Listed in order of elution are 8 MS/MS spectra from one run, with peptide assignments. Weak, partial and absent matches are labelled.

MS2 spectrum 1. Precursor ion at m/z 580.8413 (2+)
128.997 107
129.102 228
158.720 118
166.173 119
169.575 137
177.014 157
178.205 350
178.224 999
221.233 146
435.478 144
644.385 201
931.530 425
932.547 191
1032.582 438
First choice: KTSTVLK(+114.04)NR
How sure: 0.90
Mods: a diglycine remnant of ubiquitin on K7 | Chemical formula: C48H89N17O16 | Monoisotopic mass: 1159.6673 Da | Mass error: +0.6 ppm | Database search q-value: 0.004 | Organism: Homo sapiens
Assignments:
128.997 107 n/a
129.102 228 n/a
158.720 118 n/a
166.173 119 n/a
169.575 137 n/a
177.014 157 n/a
178.205 350 n/a
178.224 999 n/a
221.233 146 n/a
435.478 144 n/a
644.385 201 y4
931.530 425 y7
932.547 191 n/a
1032.582 438 y8

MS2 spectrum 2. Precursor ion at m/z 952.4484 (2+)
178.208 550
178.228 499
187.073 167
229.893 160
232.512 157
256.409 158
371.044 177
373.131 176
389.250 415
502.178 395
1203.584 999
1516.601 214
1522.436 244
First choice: (+42.01)-SDQEAKPSTEDLGDK(+114.04)K
How sure: 0.85
Other possibilities: (+42.01)-SDQEAKPSTEDLGDKK(+114.04) 0.05
The fragments leave the site open.
Mods: acetylation on the N-terminus and a diglycine remnant of ubiquitin on K15 | Chemical formula: C77H126N22O34 | Monoisotopic mass: 1902.8807 Da | Mass error: +0.8 ppm | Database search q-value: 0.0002 | Organism: Homo sapiens
Assignments for the leading candidate:
178.208 550 n/a
178.228 499 n/a
187.073 167 n/a
229.893 160 n/a
232.512 157 n/a
256.409 158 n/a
371.044 177 n/a
373.131 176 b3
389.250 415 y2
502.178 395 b4
1203.584 999 y10
1516.601 214 n/a
1522.436 244 n/a

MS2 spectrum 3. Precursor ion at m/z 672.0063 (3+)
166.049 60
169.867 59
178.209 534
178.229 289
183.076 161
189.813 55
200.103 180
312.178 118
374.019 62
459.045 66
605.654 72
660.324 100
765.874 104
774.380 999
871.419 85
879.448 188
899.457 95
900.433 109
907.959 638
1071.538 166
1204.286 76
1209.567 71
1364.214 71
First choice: AQGPLPNQHSLK(+114.04)GMEHR
How sure: 0.90
Mods: a diglycine remnant of ubiquitin on K12 | Chemical formula: C84H136N30O26S | Monoisotopic mass: 2012.9963 Da | Mass error: +0.4 ppm | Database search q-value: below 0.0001 | Organism: Homo sapiens
Assignments:
166.049 60 n/a
169.867 59 n/a
178.209 534 n/a
178.229 289 n/a
183.076 161 b2-NH3
189.813 55 n/a
200.103 180 b2
312.178 118 y2
374.019 62 n/a
459.045 66 n/a
605.654 72 n/a
660.324 100 y10-NH3^2
765.874 104 n/a
774.380 999 y12^2
871.419 85 y6
879.448 188 y14^2
899.457 95 n/a
900.433 109 n/a
907.959 638 y15^2
1071.538 166 y8
1204.286 76 n/a
1209.567 71 n/a
1364.214 71 n/a

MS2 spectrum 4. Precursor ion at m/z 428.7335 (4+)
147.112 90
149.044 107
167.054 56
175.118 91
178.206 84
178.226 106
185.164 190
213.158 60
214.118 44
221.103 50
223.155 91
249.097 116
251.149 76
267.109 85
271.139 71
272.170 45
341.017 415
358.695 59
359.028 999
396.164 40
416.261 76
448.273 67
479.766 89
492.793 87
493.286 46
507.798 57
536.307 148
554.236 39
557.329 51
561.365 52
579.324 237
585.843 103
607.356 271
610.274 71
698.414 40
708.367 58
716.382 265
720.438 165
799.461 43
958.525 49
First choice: EHFGTVK(+114.04)THLTSLK
How sure: 0.90
Mods: a diglycine remnant of ubiquitin on K7 | Chemical formula: C76H122N22O23 | Monoisotopic mass: 1710.9053 Da | Mass error: -0.2 ppm | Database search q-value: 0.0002 | Organism: Homo sapiens
Assignments:
147.112 90 y1
149.044 107 n/a
167.054 56 n/a
175.118 91 n/a
178.206 84 n/a
178.226 106 n/a
185.164 190 n/a
213.158 60 n/a
214.118 44 n/a
221.103 50 n/a
223.155 91 n/a
249.097 116 b2-H2O
251.149 76 n/a
267.109 85 b2
271.139 71 n/a
272.170 45 n/a
341.017 415 n/a
358.695 59 n/a
359.028 999 n/a
396.164 40 b3-H2O
416.261 76 n/a
448.273 67 y4
479.766 89 n/a
492.793 87 n/a
493.286 46 n/a
507.798 57 n/a
536.307 148 n/a
554.236 39 b5-H2O
557.329 51 n/a
561.365 52 n/a
579.324 237 n/a
585.843 103 n/a
607.356 271 n/a
610.274 71 n/a
698.414 40 y6
708.367 58 n/a
716.382 265 n/a
720.438 165 n/a
799.461 43 y7
958.525 49 n/a

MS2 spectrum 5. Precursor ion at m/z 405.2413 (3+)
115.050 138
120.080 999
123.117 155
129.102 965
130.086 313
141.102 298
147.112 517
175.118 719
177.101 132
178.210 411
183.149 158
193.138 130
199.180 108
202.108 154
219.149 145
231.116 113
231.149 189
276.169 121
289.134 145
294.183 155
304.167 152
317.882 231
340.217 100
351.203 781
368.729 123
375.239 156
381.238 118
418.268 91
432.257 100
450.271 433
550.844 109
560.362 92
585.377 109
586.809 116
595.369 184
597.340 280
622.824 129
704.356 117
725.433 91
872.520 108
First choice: K(+114.04)VFKFVGFK
How sure: 0.55
Other possibilities: KVFK(+114.04)FVGFK 0.45
The fragments leave the site open.
Organism: Homo sapiens
Assignments for the leading candidate:
115.050 138 n/a
120.080 999 imm(F)
123.117 155 n/a
129.102 965 y1-H2O
130.086 313 y1-NH3
141.102 298 n/a
147.112 517 y1
175.118 719 n/a
177.101 132 n/a
178.210 411 n/a
183.149 158 n/a
193.138 130 n/a
199.180 108 n/a
202.108 154 n/a
219.149 145 n/a
231.116 113 n/a
231.149 189 n/a
276.169 121 y2-H2O
289.134 145 n/a
294.183 155 y2
304.167 152 int FVG
317.882 231 n/a
340.217 100 n/a
351.203 781 y3
368.729 123 n/a
375.239 156 int VFK
381.238 118 n/a
418.268 91 n/a
432.257 100 b6^2
450.271 433 y4
550.844 109 n/a
560.362 92 n/a
585.377 109 n/a
586.809 116 n/a
595.369 184 n/a
597.340 280 y5
622.824 129 n/a
704.356 117 n/a
725.433 91 y6
872.520 108 y7

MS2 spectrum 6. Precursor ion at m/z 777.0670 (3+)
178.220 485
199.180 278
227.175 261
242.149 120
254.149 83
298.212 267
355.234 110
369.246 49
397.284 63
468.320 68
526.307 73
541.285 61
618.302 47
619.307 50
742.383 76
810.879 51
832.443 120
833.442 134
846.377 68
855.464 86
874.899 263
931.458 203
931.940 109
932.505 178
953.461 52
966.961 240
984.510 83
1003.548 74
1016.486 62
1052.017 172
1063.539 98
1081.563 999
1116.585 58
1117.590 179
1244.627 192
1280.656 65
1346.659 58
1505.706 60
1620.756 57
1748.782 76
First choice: LLAVAIGADC(+57.02)TYPELTDK(+114.04)HK
How sure: 0.99
Mods: carbamidomethylation on C10 and a diglycine remnant of ubiquitin on K18 | Chemical formula: C102H165N27O33S | Monoisotopic mass: 2328.1784 Da | Mass error: +0.3 ppm | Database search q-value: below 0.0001 | Organism: Homo sapiens
Assignments:
178.220 485 n/a
199.180 278 a2
227.175 261 b2
242.149 120 int AVA
254.149 83 n/a
298.212 267 b3
355.234 110 int LAVA
369.246 49 n/a
397.284 63 b4
468.320 68 b5
526.307 73 y3
541.285 61 y8^2
618.302 47 n/a
619.307 50 n/a
742.383 76 y5
810.879 51 y12^2
832.443 120 n/a
833.442 134 n/a
846.377 68 y13^2
855.464 86 y6
874.899 263 y14^2
931.458 203 y15^2
931.940 109 n/a
932.505 178 n/a
953.461 52 n/a
966.961 240 y16^2
984.510 83 b10
1003.548 74 n/a
1016.486 62 y17^2
1052.017 172 y18^2
1063.539 98 y8-H2O
1081.563 999 y8
1116.585 58 n/a
1117.590 179 n/a
1244.627 192 y9
1280.656 65 n/a
1346.659 58 n/a
1505.706 60 y11
1620.756 57 y12
1748.782 76 y14

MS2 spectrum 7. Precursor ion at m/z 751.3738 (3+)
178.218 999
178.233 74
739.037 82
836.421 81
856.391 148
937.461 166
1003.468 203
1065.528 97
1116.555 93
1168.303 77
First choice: TK(+114.04)SMFFFLAQTEQGDIFK
How sure: 0.90
Mods: a diglycine remnant of ubiquitin on K2 | Chemical formula: C104H154N24O30S | Monoisotopic mass: 2251.0983 Da | Mass error: +0.5 ppm | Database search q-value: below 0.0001 | Organism: Homo sapiens
Assignments:
178.218 999 n/a
178.233 74 n/a
739.037 82 n/a
836.421 81 y7
856.391 148 b6
937.461 166 y8
1003.468 203 b7
1065.528 97 y9
1116.555 93 b8
1168.303 77 n/a

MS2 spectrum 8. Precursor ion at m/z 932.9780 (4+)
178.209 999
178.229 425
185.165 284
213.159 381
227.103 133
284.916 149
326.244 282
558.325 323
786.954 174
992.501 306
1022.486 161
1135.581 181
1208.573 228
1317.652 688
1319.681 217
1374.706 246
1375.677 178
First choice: VLIVSEDPELPYMRPPLSK(+114.04)ELWFSDDPNVTK
How sure: 0.60
Other possibilities: other 0.40
Assignments:
178.209 999 n/a
178.229 425 n/a
185.165 284 a2
213.159 381 b2
227.103 133 int PE
284.916 149 n/a
326.244 282 b3
558.325 323 y5
786.954 174 n/a
992.501 306 n/a
1022.486 161 y9
1135.581 181 n/a
1208.573 228 y10
1317.652 688 y21^2
1319.681 217 n/a
1374.706 246 n/a
1375.677 178 n/a

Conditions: This sample is of Homo sapiens origin. Conditions of this sample: strain: HEK293T; material: cells; genotype: mysterin RZ finger mutant (H4509A) overexpression; extract: K-ε-GG ubiquitin remnant peptide enrichment. The proteins were cleaved with trypsin. The instrument in this experiment was Orbitrap Fusion Lumos; ions were fragmented by HCD.